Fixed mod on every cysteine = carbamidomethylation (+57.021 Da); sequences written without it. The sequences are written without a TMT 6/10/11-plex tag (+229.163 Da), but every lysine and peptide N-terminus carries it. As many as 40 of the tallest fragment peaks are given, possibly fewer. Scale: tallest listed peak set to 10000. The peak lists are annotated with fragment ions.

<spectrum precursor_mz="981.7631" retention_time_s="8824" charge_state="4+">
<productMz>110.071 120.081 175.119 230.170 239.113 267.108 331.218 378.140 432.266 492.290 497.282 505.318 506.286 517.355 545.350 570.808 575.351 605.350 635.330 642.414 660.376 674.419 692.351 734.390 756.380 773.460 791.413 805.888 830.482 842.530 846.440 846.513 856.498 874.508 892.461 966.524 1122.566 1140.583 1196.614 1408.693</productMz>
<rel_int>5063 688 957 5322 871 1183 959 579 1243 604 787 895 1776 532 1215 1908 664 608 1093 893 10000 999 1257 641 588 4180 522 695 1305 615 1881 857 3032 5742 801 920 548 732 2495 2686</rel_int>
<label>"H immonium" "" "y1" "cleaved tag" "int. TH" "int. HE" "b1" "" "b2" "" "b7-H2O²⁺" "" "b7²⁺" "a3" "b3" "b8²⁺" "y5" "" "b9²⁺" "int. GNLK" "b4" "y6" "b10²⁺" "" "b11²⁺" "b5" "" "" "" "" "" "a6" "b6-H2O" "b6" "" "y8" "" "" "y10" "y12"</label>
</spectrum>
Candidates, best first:
1) TTIDLTHEENQYSIGNLKPDTEYEVSLISR (99%)
Formula: C166[13C]8H277N41[15N]2O59
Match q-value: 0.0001
Measured neutral mass: 3923.023 Da
Order not fixed by the main ion series: Y12-K18, P19-D20, T21-E22, Y23-E24, S26-S29
Likely co-fragmented peptide: EFVEGTFTFHADLCTLPEDEK, charge 3, m/z 981.82; its peaks: 505.318: y2, 605.350: b3, 734.390: b4, 791.413: b5, 846.440: y5, 892.461: b6, 1140.583: b8

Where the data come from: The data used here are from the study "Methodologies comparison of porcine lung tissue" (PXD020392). The sample is from Sus scrofa domesticus. The study compares lung proteomes of control pigs and pigs that breathed hydrogen sulfide, using this as a test case for MS2, SPS-MS3 and real-time-search MS3 acquisition of TMT-labelled peptides. All conditions are pooled in one TMT 11-plex, so each run holds a mix of control and H2S samples and differs only in acquisition method. Experimental condition: material: lung tissue; tmt mix: control and hydrogen sulfide inhalation lung samples; fraction: fraction 4. The proteins had been digested by trypsin. The instrument was Orbitrap Fusion Lumos, and the fragmentation method was HCD.